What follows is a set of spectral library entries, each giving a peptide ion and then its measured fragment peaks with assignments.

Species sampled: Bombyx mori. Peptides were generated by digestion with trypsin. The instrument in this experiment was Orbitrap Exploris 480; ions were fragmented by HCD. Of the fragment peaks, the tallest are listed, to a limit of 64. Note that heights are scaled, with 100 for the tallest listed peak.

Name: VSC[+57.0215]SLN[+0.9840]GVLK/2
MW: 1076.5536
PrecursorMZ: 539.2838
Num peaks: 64
114.092 6
120.081 25
129.102 40 y1-H2O
130.087 24 y1-NH3
133.043 57 imm(C(cam))
136.076 29
141.102 13
147.113 44 y1
157.061 11
159.113 100 a2
161.093 7
173.129 32 internal SL-CO
175.119 31
185.165 28 internal VL-CO
187.108 46 b2
201.124 9 internal SL
213.035 8
213.160 7 internal VL
220.075 20 internal SC[+57.0215]-CO
230.061 7 internal SC[+57.0215]-H2O
235.109 17
238.119 8
244.094 8
248.071 31 internal SC[+57.0215]
256.130 7
258.144 7
260.198 36 y2
272.125 18 internal N[+0.9840]GV
272.172 9
277.118 6
317.092 8 internal SC[+57.0215]S-H2O
329.129 20 b3-H2O
335.101 7 internal SC[+57.0215]S
343.147 8
357.214 12 y7-H2O++
359.267 8 y3
385.211 11 internal LN[+0.9840]GV
415.213 6
416.288 47 y4
437.233 7 y8-H2O++
446.236 11 y8++
454.230 10
472.241 8
477.252 7
514.288 7 y5-NH3
531.315 98 y5
585.319 7
636.348 11
644.400 45 y6
703.373 10
704.381 14
713.425 9 y7-H2O
731.432 94 y7
751.378 9
815.427 6
824.380 8
829.437 7
866.403 43
873.451 8 y8-H2O
877.450 9
890.482 25
891.466 54 y8
960.485 13 y9-H2O
978.495 54 y9
Certainty: 99%

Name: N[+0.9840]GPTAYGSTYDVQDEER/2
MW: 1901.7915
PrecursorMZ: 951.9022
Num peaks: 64
171.115 7 internal PT-CO
175.120 16 y1
181.098 10 internal PT-H2O
199.109 10 internal PT
245.078 7 internal DE
248.161 9
252.134 8 internal PTA-H2O
261.158 12
270.148 10 internal PTA
304.163 9 y2
315.207 7
335.135 11
349.209 51
353.146 19 b4-H2O
358.161 37
366.135 7
374.240 8
396.191 7
406.171 10
414.202 7 a5
424.184 34 b5-H2O
433.207 18 y3
442.195 24 b5
448.277 27
459.225 6
477.234 14
479.215 12 internal TYDV
487.226 7
491.223 7
505.232 33
542.246 6
548.242 7
559.263 7
560.258 7
576.309 8
577.255 8
578.287 11
595.349 15
604.299 16
605.266 7 b6
611.312 8
676.297 10 y5
687.339 11
705.356 7
708.435 21
731.442 9
775.361 28 y6
781.411 13
788.384 8
858.510 11
890.383 15 y7
916.496 10
933.482 18
934.491 51
1020.495 9
1044.556 18
1053.452 17 y8
1083.531 7
1154.501 20 y9
1241.530 28 y10
1298.553 100 y11
1309.678 27
1461.612 86 y12
1532.655 26 y13
Certainty: 95%

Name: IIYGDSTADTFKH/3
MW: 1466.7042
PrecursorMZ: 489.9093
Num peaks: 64
151.051 100
156.077 49 y1
175.119 31
185.165 33
186.092 6
187.110 9
187.145 42
193.098 8
199.181 75 a2
201.125 8
204.135 8
213.160 16
215.140 9
216.098 11
221.093 13
226.156 23
227.177 15 b2
244.166 20
249.125 31
249.161 12
257.163 7
258.144 19
259.140 8
262.141 12
275.172 7
276.171 9
277.120 10
284.173 11 y2
306.110 25
327.173 6
328.167 7
329.184 10
336.119 13 internal YGD
356.163 7
374.242 6
375.227 12
376.133 7
472.256 9
501.308 9
522.254 8
523.253 10
532.296 7
616.337 6
633.323 12
647.317 9 y5
651.298 10
652.296 21
702.433 8
703.401 33
713.384 13
718.356 15 y6
725.401 34
763.384 15
764.383 21
765.382 54
810.410 6
819.404 9 y7
827.428 28
832.442 16
849.496 9
878.467 11
906.433 9 y8
1021.463 6 y9
1078.485 15 y10
Certainty: 99%